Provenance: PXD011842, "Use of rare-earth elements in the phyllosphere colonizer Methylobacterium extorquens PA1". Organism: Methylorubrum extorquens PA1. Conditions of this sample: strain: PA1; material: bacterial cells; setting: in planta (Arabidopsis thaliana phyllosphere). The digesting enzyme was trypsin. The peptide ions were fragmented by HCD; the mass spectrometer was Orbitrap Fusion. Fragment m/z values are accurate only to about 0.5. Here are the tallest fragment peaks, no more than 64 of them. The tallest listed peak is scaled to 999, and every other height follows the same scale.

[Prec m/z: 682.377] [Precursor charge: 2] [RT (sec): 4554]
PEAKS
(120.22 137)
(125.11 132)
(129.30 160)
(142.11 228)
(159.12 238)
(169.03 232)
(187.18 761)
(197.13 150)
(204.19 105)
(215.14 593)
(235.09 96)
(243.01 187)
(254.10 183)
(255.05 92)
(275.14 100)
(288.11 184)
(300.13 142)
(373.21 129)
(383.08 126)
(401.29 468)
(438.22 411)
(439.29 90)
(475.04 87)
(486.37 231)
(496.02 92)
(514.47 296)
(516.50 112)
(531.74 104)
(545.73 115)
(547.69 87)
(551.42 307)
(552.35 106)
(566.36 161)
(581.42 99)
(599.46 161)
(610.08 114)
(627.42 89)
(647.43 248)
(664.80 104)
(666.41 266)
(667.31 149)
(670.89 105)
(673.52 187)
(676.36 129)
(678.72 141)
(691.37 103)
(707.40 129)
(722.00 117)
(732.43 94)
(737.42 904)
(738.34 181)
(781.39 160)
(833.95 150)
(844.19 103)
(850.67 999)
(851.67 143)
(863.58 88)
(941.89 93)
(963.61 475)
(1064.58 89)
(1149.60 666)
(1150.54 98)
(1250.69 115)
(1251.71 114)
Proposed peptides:
1. LTGELLADIYAGK	99%
Elemental formula: C62H102N14O20 | Calculated mass: 1362.7395 Da | Share of listed intensity explained: 62% | Bonds covered: 10 of 12 | Neutral mass: 1362.739 Da | Order taken from the database: G3-E4, G12-K13
Peak assignments:
ion	m/z
a2	187.18
b2-H2O	197.13
y2	204.19
b2	215.14
b3-H2O	254.10
y3	275.14
a4	373.21
b4	401.29
y4	438.22
y4 isotope	439.29
a5	486.37
b5	514.47
y5	551.42
y5 isotope	552.35
b6	627.42
y6	666.41
y6 isotope	667.31
parent-H2O 2+	673.52
y7	737.42
y7 isotope	738.34
y8	850.67
y8 isotope	851.67
y9	963.61
y11	1149.60
y11 isotope	1150.54
y12	1250.69